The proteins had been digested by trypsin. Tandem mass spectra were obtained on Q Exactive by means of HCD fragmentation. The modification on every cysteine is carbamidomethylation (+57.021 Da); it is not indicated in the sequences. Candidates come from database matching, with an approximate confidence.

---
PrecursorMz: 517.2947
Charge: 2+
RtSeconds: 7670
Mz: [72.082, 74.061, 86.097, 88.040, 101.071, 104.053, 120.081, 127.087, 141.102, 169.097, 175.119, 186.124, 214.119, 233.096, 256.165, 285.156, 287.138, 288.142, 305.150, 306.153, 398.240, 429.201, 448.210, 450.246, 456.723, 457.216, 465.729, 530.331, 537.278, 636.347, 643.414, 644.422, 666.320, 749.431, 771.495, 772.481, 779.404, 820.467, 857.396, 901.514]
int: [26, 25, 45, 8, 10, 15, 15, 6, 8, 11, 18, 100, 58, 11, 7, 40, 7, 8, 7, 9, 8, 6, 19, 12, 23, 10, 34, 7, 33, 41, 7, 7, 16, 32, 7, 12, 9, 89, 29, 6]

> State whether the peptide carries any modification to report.
Modifications to report: none.

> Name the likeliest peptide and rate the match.
  NVALVSGAFR, 99%

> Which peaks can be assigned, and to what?
72.082 is immonium V | 86.097 is immonium L/I | 120.081 is immonium F | 175.119 is y1 | 186.124 is a2 | 214.119 is b2 | 285.156 is b3 | 398.240 is b4 | 450.246 is y4 | 537.278 is y5 | 636.347 is y6 | 749.431 is y7 | 820.467 is y8

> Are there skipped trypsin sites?
No site was missed.

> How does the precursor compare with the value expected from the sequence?
A theoretical m/z of 517.2931 puts the error at +3.1 ppm.